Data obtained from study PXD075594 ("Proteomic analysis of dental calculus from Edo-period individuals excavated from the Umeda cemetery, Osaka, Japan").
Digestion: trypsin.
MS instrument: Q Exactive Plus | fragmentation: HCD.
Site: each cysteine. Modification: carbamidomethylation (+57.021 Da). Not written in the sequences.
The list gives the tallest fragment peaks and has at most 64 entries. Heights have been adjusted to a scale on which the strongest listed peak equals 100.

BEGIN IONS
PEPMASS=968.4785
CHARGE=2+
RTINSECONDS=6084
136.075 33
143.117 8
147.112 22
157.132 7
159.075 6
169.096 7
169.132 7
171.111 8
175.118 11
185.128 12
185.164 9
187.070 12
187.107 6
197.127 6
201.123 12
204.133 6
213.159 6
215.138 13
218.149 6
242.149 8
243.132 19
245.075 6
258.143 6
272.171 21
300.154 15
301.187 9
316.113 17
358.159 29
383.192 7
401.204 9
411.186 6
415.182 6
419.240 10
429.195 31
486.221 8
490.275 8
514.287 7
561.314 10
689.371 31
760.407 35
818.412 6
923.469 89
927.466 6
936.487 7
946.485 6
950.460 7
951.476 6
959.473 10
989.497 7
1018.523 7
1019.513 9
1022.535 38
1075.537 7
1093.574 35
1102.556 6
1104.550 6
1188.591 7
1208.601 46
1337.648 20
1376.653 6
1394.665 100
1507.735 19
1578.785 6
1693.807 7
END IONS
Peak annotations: 175.12 -> y1 +R, 272.17 -> y2 +P, 419.24 -> y3 +F, 490.28 -> y4 +A, 561.31 -> y5 +A, 689.37 -> y7 +GA, 760.41 -> y8 +A, 923.47 -> y9 +Y, 1022.54 -> y10 +V, 1093.57 -> y11 +A, 1208.60 -> y12 +D, 1337.65 -> y13 +E, 1394.67 -> y14 +G, 1507.74 -> y15 +L, 1578.79 -> y16 +A, 1693.81 -> y17 +D, 243.13 -> b2 +IE, 358.16 -> b3 +D, 429.20 -> b4 +A, 1376.65 -> y14-H2O, 411.19 -> b4-H2O, 215.14 -> a2, 401.20 -> a4, 959.47 -> prec-H2O 2+, 143.12 -> internal LG-CO, 157.13 -> internal AL-CO, 159.08 -> internal DA-CO, 171.11 -> internal LG, 185.13 -> internal AL, 187.07 -> internal DA, 242.15 -> internal ALG, 245.08 -> internal ED, 300.15 -> internal DAL, 316.11 -> internal EDA, 415.18 -> internal LGED, 136.08 -> Y immonium
Ranking:
1. IEDALGEDAVYAGAAAFPR (very high, 99%)
Modifications: none
Chemical formula: C86H130N22O29
Error: +2.6 ppm
Observed mass: 1934.942 Da
Order taken from the database: I1-E2, G13-A14